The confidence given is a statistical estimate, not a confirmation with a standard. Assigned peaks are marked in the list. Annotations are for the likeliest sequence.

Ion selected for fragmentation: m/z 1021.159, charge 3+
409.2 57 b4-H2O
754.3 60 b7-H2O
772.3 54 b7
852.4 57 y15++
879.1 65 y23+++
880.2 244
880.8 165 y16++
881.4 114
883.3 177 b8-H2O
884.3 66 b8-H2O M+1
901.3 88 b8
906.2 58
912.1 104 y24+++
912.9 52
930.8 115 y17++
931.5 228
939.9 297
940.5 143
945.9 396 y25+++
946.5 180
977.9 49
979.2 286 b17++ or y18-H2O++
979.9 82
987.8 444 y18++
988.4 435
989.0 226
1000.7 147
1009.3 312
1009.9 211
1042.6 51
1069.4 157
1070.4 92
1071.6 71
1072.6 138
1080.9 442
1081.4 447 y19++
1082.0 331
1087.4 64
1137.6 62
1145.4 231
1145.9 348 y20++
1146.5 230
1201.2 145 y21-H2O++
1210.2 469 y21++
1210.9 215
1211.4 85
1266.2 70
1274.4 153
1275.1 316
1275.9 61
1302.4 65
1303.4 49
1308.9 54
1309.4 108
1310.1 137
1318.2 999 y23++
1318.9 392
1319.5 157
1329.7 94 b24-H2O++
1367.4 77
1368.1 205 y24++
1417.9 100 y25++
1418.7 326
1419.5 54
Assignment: ILTVSEEEWNTGETYTCVVAHEALPNR
Match probability: 90%
PTMs: none | Explained intensity: 41% | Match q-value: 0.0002 | Source protein: Immunoglobulin heavy constant mu (IGHM, P01871) | Taxon: Homo sapiens | Neutral mass: 3060.455 Da | Specificity: one end was not made by the enzyme | Order taken from the database: S5-E6, E13-R27

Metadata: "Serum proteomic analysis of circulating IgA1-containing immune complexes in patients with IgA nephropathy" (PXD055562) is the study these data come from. Species of origin: Homo sapiens. The enzyme used for digestion was trypsin. The spectra were recorded on LTQ Orbitrap Velos. Expect fragment mass errors of up to 0.5 m/z.